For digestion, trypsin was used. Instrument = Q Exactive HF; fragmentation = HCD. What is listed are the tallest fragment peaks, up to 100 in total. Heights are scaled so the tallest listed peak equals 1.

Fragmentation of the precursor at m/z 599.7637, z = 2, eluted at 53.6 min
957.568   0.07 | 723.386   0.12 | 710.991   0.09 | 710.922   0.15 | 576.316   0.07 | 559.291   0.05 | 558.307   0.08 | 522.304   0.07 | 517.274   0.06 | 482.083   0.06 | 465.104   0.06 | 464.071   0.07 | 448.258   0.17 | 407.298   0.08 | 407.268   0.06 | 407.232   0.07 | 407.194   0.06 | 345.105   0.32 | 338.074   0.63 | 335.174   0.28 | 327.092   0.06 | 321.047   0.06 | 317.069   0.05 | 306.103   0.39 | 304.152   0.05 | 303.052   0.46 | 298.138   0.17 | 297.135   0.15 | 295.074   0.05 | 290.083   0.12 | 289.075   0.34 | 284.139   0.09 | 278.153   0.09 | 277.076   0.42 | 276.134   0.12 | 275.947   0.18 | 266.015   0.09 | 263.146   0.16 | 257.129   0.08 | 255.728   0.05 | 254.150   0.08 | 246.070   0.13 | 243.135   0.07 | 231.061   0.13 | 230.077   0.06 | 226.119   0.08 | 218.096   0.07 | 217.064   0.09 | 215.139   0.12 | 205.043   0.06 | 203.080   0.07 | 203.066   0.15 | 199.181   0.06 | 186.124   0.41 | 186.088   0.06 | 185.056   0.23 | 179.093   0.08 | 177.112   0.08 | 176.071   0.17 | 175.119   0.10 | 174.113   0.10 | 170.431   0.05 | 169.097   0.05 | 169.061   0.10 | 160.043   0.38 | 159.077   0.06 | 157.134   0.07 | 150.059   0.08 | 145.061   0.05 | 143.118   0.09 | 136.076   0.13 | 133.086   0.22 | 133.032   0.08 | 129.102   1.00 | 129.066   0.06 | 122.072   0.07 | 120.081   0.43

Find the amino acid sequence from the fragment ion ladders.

Precursor m/z 599.7637, charge 2+, neutral mass 1197.513 Da.

y-ion ladder, read starting at the C-terminus, from H2O plus a proton (19.018):
y1 150.059: +131.041 = M
y2 278.153: +128.094 = K
y3 335.174: +57.021 = G
y4 448.258: +113.084 = L/I
y5 576.316: +128.058 = Q
y6 723.386: +147.070 = F
MH+ - last y ion: 475.13 = a gap (residues unknown)

b ions in order from the N-terminus, measured from a proton (1.007):
b2 231.061: +230.054 = perhaps D + D
b3 345.105: +114.044 = N

Between the cleavages of b 345.105 and y 723.386, by the precursor mass: 131.04 = M

Combined: <230.054>NMFQLGKM. These steps give only the mass of each gap. Any L could be I.

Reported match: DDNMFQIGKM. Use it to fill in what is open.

Gap 230.054 -> DD (230.054)
Calculated mass 1197.516 Da; observed 1197.513 Da.

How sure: highly likely, 90%
Peak labels: immonium F = 120.081; y1 = 150.059; a2 = 203.066; b2 = 231.061; y2 = 278.153; b3-H2O = 327.092; y3 = 335.174; b3 = 345.105; y4 = 448.258; y5-NH3 = 559.291; y5 = 576.316; y6 = 723.386